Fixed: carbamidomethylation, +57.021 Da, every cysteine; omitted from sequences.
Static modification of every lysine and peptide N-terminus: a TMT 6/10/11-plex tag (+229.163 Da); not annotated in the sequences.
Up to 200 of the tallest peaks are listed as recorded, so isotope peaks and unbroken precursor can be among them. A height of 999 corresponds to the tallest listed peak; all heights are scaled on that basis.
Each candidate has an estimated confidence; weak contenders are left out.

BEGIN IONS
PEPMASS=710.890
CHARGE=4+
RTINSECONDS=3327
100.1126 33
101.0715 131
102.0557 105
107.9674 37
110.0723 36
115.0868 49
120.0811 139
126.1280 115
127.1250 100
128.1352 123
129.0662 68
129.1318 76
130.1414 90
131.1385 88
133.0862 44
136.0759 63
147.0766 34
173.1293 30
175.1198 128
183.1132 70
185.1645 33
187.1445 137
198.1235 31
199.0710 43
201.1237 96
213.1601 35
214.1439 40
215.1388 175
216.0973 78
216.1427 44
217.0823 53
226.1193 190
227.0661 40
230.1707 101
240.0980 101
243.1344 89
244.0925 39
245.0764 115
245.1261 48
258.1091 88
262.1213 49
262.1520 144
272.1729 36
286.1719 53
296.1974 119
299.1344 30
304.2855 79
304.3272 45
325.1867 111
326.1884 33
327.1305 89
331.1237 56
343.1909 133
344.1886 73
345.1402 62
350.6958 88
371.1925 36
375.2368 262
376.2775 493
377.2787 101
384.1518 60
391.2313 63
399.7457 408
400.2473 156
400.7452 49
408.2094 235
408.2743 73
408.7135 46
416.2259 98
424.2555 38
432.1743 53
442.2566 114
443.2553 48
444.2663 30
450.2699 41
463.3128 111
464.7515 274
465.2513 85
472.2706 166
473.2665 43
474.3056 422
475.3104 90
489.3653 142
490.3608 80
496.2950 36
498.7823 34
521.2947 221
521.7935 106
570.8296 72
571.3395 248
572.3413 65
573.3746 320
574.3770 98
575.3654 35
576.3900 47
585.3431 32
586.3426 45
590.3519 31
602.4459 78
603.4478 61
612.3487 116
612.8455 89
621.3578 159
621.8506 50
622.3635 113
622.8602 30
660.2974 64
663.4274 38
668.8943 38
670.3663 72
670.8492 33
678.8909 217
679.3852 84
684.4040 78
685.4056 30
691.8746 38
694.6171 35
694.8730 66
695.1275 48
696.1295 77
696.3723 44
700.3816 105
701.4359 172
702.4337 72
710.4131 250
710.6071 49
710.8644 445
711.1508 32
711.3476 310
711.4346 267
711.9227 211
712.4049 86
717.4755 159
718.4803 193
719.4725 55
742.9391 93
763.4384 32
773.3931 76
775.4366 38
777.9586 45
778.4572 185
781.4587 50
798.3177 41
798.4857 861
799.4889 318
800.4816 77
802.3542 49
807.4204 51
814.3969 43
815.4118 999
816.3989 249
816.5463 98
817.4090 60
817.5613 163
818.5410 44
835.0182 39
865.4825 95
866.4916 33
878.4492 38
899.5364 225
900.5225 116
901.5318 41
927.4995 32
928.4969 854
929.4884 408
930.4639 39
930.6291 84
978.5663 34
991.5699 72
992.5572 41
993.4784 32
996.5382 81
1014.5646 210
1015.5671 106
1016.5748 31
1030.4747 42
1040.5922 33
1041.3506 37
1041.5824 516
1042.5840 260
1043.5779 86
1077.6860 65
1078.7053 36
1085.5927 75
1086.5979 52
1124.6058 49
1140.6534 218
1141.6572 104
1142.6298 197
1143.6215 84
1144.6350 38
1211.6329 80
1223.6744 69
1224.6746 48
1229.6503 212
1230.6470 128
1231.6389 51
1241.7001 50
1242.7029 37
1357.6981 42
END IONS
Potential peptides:
#1 NQVEDLLVTLEQSGADTPQVVLSR (high)
Cleavages seen: 21 of 23
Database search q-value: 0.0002
Source protein: Nicastrin (Ncstn, Q8CGU6)
Protein positions: 391-414
Observed mass: 2839.531 Da
Stretches of unproven order: N1-Q2, L10-E11
Interpreted peaks: Q immonium (101.0715) | E immonium (102.0557) | reporter (126.1280) | reporter (127.1250) | reporter (128.1352) | int. GA (129.0662) | reporter (129.1318) | reporter (130.1414) | reporter (131.1385) | int. VT-CO (173.1293) | y(1) (175.1198) | int. VT-H2O (183.1132) | int. LV-CO (185.1645) | int. TL-CO (187.1445) | int. PQ-CO (198.1235) | int. DT-H2O (199.0710) | int. VT (201.1237) | int. LV (213.1601) | int. TL (215.1388) | int. QS (216.0973) | int. TL 13C (216.1427) | int. DT (217.0823) | int. PQ (226.1193) | int. ED-H2O (227.0661) | tag ion (230.1707) | int. EQ-H2O (240.0980) | int. LE (243.1344) | int. GAD (244.0925) | int. ED (245.0764) | y(2)-NH3 (245.1261) | int. EQ (258.1091) | y(2) (262.1520) | int. PQV (325.1867) | int. PQV 13C (326.1884) | int. EQS-H2O (327.1305) | int. SGAD (331.1237) | int. EQS (345.1402) | int. LEQ (371.1925) | y(3) (375.2368) | y(7)-NH3 2+ (391.2313) | y(7) 2+ (399.7457) | y(7) 2+ 13C (400.2473) | y(7) 2+ 13C2 (400.7452) | int. PQVV (424.2555) | int. VTLE (443.2553) | y(8) 2+ (450.2699) | b(2) (472.2706) | y(4) (474.3056) | y(4) 13C (475.3104) | y(9)-H2O 2+ (498.7823) | b(3) (571.3395) | b(3) 13C (572.3413) | y(5) (573.3746) | y(5) 13C (574.3770) | y(13)-NH3 2+ (670.8492) | y(6)-NH3 (684.4040) | y(6)-NH3 13C (685.4056) | b(4) (700.3816) | y(6) (701.4359) | y(6) 13C (702.4337) | y(7)-NH3 (781.4587) | y(7) (798.4857) | y(7) 13C (799.4889) | b(5) (815.4118) | y(8) (899.5364) | b(6) (928.4969) | y(9) (1014.5646) | y(9) 13C (1015.5671) | y(9) 13C2 (1016.5748) | b(7) (1041.5824) | b(7) 13C (1042.5840) | y(10) (1085.5927) | y(10) 13C (1086.5979) | y(11)-H2O (1124.6058) | b(8) (1140.6534) | b(8) 13C (1141.6572) | y(11) (1142.6298) | y(12)-H2O (1211.6329) | b(9)-H2O (1223.6744) | b(9)-H2O 13C (1224.6746) | y(12) (1229.6503) | y(12) 13C (1230.6470) | b(9) (1241.7001) | b(9) 13C (1242.7029) | y(13) (1357.6981)

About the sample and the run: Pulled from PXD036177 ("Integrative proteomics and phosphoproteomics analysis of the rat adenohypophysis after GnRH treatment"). Material from Rattus norvegicus was analysed. Sample details: material: adenohypophysis; multiplexed conditions: negative control and GnRH (gonadorelin) treated. Digest: trypsin. For these measurements the instrument was Q Exactive HF and fragmentation was done by HCD.